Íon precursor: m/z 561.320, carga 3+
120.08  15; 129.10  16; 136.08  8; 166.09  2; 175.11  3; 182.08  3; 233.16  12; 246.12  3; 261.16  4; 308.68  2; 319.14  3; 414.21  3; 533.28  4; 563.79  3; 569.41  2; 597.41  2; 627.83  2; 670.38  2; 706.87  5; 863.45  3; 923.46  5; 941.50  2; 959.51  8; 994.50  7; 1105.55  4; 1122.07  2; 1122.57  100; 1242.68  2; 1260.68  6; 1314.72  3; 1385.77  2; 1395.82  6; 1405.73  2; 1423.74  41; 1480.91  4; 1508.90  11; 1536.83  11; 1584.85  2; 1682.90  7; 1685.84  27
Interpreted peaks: 1242.68 -> y11; 1536.83 -> y14-NH3
Potential peptides:
- KPITPETAEKLARDL (tentative, 60%)
Observed mass: 1680.938 Da

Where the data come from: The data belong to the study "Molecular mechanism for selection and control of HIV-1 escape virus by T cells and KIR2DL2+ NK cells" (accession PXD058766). Species in the dataset: Homo sapiens and Human immunodeficiency virus 1. Sample conditions: strain: CD4.221-C*12:02; material: B lymphoblastoid cells; treatment: HIV-1 NL4-3 PolV472A infection; genotype: virus Pol V472A mutant; time: 3 days post infection; extract: HLA class I peptides (W6/32 immunoprecipitation); fraction: odd fraction pool. Data were acquired on peptides that had not been treated with a protease. Instrument used: Q Exactive HF.